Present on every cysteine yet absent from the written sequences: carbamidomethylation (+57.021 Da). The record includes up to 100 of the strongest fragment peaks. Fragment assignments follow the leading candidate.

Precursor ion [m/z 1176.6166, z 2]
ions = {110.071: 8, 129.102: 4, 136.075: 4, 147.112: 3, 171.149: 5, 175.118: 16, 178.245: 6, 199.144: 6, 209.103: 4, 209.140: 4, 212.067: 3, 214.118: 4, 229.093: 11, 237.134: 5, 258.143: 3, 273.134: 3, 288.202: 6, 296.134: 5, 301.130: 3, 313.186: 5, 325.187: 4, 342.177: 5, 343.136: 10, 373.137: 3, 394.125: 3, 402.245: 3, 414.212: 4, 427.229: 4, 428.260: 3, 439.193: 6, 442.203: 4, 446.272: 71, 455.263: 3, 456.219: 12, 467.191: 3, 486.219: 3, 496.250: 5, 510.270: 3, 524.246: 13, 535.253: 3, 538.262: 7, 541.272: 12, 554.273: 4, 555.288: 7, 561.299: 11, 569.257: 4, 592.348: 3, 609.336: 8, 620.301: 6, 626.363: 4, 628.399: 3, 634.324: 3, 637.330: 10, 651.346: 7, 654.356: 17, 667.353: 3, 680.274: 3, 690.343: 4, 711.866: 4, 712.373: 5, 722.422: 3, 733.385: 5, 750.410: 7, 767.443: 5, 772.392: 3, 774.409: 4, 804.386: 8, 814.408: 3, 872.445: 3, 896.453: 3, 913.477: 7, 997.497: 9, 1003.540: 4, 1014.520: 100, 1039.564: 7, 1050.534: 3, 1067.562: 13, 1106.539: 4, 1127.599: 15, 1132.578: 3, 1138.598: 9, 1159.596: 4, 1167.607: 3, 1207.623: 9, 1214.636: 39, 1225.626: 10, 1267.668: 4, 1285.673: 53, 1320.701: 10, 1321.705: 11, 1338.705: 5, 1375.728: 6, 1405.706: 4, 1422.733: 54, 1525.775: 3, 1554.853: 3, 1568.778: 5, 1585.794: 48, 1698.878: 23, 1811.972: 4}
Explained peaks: 175.118 y1 +R, 288.202 y2 +L, 446.272 y4 +GT, 561.299 y5 +D, 690.343 y6 +E, 804.386 y7 +N, 1014.520 y9 +PL, 1127.599 y10 +I, 1214.636 y11 +S, 1285.673 y12 +A, 1422.733 y13 +H, 711.866 y13^2, 1585.794 y14 +Y, 1698.878 y15 +L, 1811.972 y16 +L, 199.144 b2 +VV, 313.186 b3 +N, 427.229 b4 +N, 541.272 b5 +N, 654.356 b6 +L, 767.443 b7 +L, 1067.562 b9 +YH, 1138.598 b10 +A, 1225.626 b11 +S, 1338.705 b12 +I, 428.260 y4-H2O, 997.497 y9-NH3, 1267.668 y12-H2O, 1405.706 y13-NH3, 1568.778 y14-NH3, 524.246 b5-NH3, 637.330 b6-NH3, 750.410 b7-NH3, 913.477 b8-NH3, 1050.534 b9-NH3, 1207.623 b11-H2O, 1320.701 b12-H2O, 171.149 a2, 626.363 a6, 1039.564 a9, 1167.607 prec-H2O^2, 209.103 int. HA, 214.118 int. VN, 229.093 int. NN, 273.134 int. YH-CO, 296.134 int. HAS, 301.130 int. YH, 325.187 int. PLN, 342.177 int. NNL, 343.136 int. NNN, 414.212 int. LYH, 442.203 int. VNNN, 455.263 int. NNLL, 456.219 int. NNNL, 569.257 int. PLNED, 110.071 immonium H, 136.075 immonium Y, 712.373 y13^2 iso1, 1321.705 b12-H2O iso1
Call: VVNNNLLYHASIPLNEDGTLR, 99%
Elemental formula: C103H166N30O33 | Error: -2.0 ppm | Intensity explained: 82% | Bonds covered: 17 of 20 | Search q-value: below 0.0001 | Protein match: Fructose-1,6-bisphosphatase class 3 (fbp, A0A2M8TLR6) | Protein positions: 413-433 | Precursor neutral mass: 2351.219 Da | Residues whose order the peaks leave open: P13-L14, G18-T19

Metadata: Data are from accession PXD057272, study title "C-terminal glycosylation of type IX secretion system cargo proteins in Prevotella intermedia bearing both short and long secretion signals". organism=Prevotella intermedia ATCC 25611 = DSM 20706. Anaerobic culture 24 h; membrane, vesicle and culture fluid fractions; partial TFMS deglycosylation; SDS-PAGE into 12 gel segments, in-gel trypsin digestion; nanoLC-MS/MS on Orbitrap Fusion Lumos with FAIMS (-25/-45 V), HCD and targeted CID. The sample: strain: ATCC 25611; medium: brain-heart infusion and tryptic soy broth with hemin, vitamin K and cysteine; time: 24 h growth. Peptides were produced with trypsin as the protease. Data acquired on Orbitrap Fusion Lumos.